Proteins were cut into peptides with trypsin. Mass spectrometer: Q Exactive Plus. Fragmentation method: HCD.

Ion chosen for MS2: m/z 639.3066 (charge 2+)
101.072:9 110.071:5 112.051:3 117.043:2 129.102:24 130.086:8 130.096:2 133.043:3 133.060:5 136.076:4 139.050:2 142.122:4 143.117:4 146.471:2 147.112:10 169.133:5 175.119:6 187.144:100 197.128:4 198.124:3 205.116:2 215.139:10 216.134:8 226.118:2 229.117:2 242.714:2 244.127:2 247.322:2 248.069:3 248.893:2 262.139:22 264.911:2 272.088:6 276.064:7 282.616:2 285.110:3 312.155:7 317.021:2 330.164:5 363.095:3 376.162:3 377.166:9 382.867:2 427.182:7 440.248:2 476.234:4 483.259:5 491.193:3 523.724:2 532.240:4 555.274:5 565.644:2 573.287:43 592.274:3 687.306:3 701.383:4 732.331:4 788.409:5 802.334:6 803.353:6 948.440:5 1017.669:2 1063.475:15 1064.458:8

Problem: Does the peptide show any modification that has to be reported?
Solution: Yes. Modification(s): carbamidomethylation on C4.

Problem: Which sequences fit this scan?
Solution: TIDC[Carbamidomethyl]SKPVDDK
Est. probability: 0.99

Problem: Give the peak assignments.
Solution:
y1-18 129.102
y1-17 130.086
Imm-C(cam) 133.043
y1 147.112
a2 187.144
b2-18 197.128
SK-18 internal 198.124
b2 215.139
SK internal 216.134
ID internal 229.117
y2-18 244.127
C[Carbamidomethyl]S internal 248.069
y2 262.139
DC[Carbamidomethyl] internal 276.064
b3-18 312.155
b3 330.164
DC[Carbamidomethyl]S internal 363.095
C[Carbamidomethyl]SK internal 376.162
y3 377.166
PVDD internal 427.182
KPVD internal 440.248
y4 476.234
DC[Carbamidomethyl]SK internal 491.193
y9-17^2 523.724
y9^2 532.240
y5-18 555.274
y5 573.287
b6-18 687.306
y6 701.383
y7 788.409
y8 948.440
y9 1063.475

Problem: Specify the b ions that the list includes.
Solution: b2 and b3.